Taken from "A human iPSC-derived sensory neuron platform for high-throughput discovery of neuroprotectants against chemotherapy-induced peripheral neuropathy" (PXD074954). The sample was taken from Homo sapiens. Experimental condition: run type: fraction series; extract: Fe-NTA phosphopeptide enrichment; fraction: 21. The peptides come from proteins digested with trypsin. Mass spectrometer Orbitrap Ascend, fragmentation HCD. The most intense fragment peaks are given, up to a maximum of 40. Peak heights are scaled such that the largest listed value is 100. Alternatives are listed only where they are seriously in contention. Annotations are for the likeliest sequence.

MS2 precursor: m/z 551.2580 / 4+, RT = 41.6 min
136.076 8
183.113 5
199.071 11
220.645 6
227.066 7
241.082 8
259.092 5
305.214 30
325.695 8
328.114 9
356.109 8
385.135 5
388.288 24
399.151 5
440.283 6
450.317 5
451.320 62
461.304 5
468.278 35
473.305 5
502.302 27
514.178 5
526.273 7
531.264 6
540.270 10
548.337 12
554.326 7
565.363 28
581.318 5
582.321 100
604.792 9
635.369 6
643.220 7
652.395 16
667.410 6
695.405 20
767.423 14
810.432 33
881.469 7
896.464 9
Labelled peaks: y1+ +K[TMTpro] 451.320, y2+ +N 565.363, y3+ +S 652.395, y4+ +D 767.423, y5+ +E 896.464, b1+ +[TMTpro]-Y 468.278, b2+ +N 582.321, b3+ +L 695.405, b4+ +D 810.432, b5+ +A 881.469, y2-NH3+ 548.337, y3-NH3+ 635.369, a1+ 440.283, a2+ 554.326, a3+ 667.410, internal EE-H2O 241.082, internal EE 259.092, immonium Y 136.076, cleaved tag 305.214
Potential peptides:
1. [TMTpro]-YNLDAS[Phospho]EEEDSNK[TMTpro] (prob. 0.99)
Mods: a TMTpro tag on the N-terminus, phosphorylation on S6 and a TMTpro tag on K13; Chemical formula: C77[13C]14H143N18[15N]4O38P; Calculated monoisotopic mass: 2201.0022 Da; Precursor error: +0.3 ppm; Measured neutral mass: 2201.003 Da; Residues the ladder does not order: S6-E8